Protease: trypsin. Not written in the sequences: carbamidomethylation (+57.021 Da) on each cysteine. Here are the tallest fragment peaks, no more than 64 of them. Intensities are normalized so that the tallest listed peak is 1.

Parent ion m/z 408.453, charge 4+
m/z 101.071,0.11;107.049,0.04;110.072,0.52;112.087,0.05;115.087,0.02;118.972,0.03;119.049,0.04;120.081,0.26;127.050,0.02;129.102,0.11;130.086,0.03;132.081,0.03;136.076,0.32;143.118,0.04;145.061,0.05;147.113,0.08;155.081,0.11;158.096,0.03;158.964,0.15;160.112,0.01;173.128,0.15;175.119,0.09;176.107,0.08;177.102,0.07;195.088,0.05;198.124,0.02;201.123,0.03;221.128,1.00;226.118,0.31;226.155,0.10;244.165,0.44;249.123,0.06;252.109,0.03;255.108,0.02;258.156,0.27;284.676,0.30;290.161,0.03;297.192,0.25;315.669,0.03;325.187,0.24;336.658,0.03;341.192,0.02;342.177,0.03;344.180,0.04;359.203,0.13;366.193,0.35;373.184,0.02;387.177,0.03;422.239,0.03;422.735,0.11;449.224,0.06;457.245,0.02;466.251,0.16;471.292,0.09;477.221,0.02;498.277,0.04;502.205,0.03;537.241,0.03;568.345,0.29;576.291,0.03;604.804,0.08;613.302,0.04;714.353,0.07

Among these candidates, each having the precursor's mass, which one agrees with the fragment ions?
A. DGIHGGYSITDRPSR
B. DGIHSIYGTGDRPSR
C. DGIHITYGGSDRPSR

Final answer: A, DGIHGGYSITDRPSR. Matches (b and y ions) = 11 for A, 7 for B and 6 for C.

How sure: 99%
Interpreted peaks:
110.072: H immonium
112.087: R-NH3 immonium
136.076: Y immonium
145.061: a(2)
175.119: y(1)
252.109: internal HGG
258.156: y(4)++
315.669: y(5)++
341.192: y(3)-H2O
342.177: y(3)-NH3
359.203: y(3)
366.193: y(6)++
373.184: internal TDR
422.735: y(7)++
449.224: y(12)+++
457.245: y(8)-H2O++
466.251: y(8)++
498.277: y(4)-NH3
537.241: b(6)
576.291: y(10)++
604.804: y(11)++
613.302: y(5)-NH3
714.353: y(6)-NH3